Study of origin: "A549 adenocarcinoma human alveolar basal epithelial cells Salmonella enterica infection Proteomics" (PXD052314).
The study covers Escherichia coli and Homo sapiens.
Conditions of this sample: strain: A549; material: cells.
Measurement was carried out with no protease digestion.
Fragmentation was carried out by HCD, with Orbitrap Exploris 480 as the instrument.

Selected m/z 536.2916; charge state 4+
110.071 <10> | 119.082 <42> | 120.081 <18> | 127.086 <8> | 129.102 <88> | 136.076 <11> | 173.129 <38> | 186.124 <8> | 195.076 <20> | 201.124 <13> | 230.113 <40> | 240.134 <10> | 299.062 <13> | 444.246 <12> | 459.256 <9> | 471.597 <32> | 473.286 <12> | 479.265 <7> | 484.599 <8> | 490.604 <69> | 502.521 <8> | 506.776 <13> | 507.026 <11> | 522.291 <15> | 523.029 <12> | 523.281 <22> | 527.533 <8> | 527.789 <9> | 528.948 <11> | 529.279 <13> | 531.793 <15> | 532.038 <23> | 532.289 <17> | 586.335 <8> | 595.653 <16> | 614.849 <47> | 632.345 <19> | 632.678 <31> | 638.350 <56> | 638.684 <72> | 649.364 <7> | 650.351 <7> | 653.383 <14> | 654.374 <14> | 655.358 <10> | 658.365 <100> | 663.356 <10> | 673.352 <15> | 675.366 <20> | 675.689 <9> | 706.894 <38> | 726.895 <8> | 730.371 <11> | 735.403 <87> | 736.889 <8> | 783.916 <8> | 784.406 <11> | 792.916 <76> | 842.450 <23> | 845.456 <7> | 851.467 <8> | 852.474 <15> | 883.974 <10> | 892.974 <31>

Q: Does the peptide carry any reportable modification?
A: No.

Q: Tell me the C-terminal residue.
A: Leucine or isoleucine [L/I].

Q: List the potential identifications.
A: TQKTVDGPSGKLWRDGRGAL, probability 99%

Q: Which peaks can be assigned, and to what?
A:
* 658.365 = y12(2+)
* 735.403 = y14(2+)
* 792.916 = y15(2+)
* 638.684 = y18(3+) M+1
* 490.604 = y14(3+)
* 638.350 = y18(3+)
* 614.849 = y11(2+)
* 230.113 = b2
* 173.129 = int(TV-CO)
* 706.894 = y13(2+)
* 471.597 = y13(3+)
* 892.974 = y17(2+)
* 842.450 = y16(2+)
* 532.038 = precursor-NH3(4+)
* 532.289 = precursor-NH3(4+) M+1
* 595.653 = y17(3+)
* 531.793 = precursor-H2O(4+)
* 522.291 = y9(2+)
* 673.352 = b6
* 201.124 = int(TV)
* 529.279 = y15(3+) M+1
* 473.286 = y5
* 444.246 = int(KTVD)
* 730.371 = b7
* 528.948 = y15(3+)
* 784.406 = y15-NH3(2+)
* 883.974 = y17-H2O(2+)
* 459.256 = b4
* 186.124 = int(GK)
* 586.335 = y10(2+)
* 726.895 = y14-NH3(2+)
* 783.916 = y15-H2O(2+)
* 649.364 = y12-H2O(2+)

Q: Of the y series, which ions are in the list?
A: y5, y9, y10, y11, y12, y13, y14, y15, y16, y17 and y18.